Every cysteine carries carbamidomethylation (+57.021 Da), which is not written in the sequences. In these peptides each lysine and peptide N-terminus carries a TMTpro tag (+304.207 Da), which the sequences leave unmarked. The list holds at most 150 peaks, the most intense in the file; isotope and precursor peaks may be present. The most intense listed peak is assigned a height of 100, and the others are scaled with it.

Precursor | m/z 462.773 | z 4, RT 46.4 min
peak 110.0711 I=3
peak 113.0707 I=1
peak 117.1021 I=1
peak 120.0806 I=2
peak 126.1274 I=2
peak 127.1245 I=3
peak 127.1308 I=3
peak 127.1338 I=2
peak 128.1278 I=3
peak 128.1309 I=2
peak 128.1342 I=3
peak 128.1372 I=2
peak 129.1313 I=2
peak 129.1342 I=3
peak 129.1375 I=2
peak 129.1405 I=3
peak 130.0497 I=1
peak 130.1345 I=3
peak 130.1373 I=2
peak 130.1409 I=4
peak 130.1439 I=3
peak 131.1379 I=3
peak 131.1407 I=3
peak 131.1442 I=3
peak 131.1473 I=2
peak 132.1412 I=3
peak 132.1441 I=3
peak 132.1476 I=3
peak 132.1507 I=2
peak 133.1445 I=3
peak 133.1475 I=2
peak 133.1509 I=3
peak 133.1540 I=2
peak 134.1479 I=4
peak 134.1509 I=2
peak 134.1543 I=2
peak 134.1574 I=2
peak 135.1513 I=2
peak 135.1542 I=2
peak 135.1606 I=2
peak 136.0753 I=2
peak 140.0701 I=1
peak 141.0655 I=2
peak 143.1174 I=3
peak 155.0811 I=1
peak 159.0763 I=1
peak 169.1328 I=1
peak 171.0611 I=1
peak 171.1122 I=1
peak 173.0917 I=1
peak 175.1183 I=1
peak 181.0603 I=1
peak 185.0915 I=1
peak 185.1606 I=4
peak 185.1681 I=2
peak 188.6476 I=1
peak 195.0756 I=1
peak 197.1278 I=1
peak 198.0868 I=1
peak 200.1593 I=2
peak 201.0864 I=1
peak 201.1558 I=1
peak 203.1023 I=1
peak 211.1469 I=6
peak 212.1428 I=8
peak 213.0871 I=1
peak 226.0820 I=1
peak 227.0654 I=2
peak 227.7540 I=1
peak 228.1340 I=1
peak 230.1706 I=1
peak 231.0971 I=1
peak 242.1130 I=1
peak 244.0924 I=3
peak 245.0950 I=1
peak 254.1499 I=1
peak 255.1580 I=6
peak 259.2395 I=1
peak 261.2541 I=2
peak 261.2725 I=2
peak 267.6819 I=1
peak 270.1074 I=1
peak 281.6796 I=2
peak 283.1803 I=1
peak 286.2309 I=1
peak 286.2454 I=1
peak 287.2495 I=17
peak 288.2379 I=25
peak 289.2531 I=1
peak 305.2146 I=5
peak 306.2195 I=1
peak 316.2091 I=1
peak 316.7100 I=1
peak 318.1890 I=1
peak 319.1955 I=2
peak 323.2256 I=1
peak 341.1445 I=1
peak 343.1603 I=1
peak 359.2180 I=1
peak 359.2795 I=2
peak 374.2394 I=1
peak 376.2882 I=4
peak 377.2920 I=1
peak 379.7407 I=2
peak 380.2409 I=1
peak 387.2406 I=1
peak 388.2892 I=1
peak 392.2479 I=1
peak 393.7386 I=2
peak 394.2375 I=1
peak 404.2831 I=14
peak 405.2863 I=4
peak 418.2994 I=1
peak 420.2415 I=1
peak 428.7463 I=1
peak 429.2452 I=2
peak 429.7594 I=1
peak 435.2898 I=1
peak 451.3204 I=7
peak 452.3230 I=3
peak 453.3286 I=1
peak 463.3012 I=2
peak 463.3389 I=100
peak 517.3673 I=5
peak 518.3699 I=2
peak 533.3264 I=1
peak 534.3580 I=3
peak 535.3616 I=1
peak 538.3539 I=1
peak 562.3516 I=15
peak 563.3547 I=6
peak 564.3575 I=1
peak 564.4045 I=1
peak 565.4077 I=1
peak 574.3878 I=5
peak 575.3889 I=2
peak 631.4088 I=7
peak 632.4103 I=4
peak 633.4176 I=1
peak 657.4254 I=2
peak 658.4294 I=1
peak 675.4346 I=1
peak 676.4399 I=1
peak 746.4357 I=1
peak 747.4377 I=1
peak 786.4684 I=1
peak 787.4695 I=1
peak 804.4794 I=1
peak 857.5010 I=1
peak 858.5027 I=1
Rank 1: VLGTEAVQDPT[Dehydrated]K (90%)
Bonds covered: 9 of 11
Residues the ladder does not order: A6-Q8
Fragment assignments:
tag reporter	126.1274
tag reporter	127.1245
tag reporter	127.1308
tag reporter	127.1338
tag reporter	128.1278
tag reporter	128.1309
tag reporter	128.1342
tag reporter	128.1372
tag reporter	129.1313
tag reporter	129.1342
tag reporter	129.1375
tag reporter	129.1405
tag reporter	130.1345
tag reporter	130.1373
tag reporter	130.1409
tag reporter	130.1439
tag reporter	131.1379
tag reporter	131.1407
tag reporter	131.1442
tag reporter	131.1473
tag reporter	132.1412
tag reporter	132.1441
tag reporter	132.1476
tag reporter	132.1507
tag reporter	133.1445
tag reporter	133.1475
tag reporter	133.1509
tag reporter	133.1540
tag reporter	134.1479
tag reporter	134.1509
tag reporter	134.1543
tag reporter	134.1574
tag reporter	135.1513
tag reporter	135.1542
tag reporter	135.1606
y2^2	267.6819
cleaved tag	305.2146
cleaved tag isotope	306.2195
y3^2	316.2091
y3^2 isotope	316.7100
int QDP	341.1445
int VQD	343.1603
a1	376.2882
a1 isotope	377.2920
b1	404.2831
b1 isotope	405.2863
y5-H2O^2	428.7463
y1	451.3204
y1 isotope	452.3230
y1 2nd isotope	453.3286
b2	517.3673
b2 isotope	518.3699
y2	534.3580
y2 isotope	535.3616
b3	574.3878
b3 isotope	575.3889
y3	631.4088
y3 isotope	632.4103
y3 2nd isotope	633.4176
b4-H2O	657.4254
b4-H2O isotope	658.4294
b4	675.4346
b4 isotope	676.4399
y4	746.4357
y4 isotope	747.4377
b5-H2O	786.4684
b5-H2O isotope	787.4695
b5	804.4794
b6-H2O	857.5010
b6-H2O isotope	858.5027

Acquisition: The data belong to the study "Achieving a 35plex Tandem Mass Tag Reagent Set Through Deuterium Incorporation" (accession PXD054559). Derived from Homo sapiens. enzyme=trypsin. The experiment used HCD for fragmentation.